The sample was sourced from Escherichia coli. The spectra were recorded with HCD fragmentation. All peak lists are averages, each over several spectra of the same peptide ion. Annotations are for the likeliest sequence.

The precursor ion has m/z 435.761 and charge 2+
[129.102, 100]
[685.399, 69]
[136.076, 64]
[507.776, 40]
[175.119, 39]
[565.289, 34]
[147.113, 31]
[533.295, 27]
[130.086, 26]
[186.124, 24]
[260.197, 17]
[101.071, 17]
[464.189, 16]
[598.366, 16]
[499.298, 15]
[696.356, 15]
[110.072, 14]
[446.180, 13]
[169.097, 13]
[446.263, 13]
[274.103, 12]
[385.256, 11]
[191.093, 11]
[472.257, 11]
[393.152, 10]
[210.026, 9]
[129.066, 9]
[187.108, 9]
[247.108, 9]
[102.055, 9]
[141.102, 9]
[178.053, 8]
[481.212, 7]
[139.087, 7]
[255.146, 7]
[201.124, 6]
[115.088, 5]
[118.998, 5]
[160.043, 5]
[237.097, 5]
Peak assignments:
ion	m/z
y1+ +R	175.119
y3+ +PL	385.256
y4+ +N	499.298
y5+ +V	598.366
y6+ +S	685.399
b2+ +GK	186.124
b2-NH3+	169.097
b3-H2O+	255.146
Likeliest peptide: GKSVNPLR
Assignment confidence: high, 99%
Next best: none found
Taxon: Escherichia coli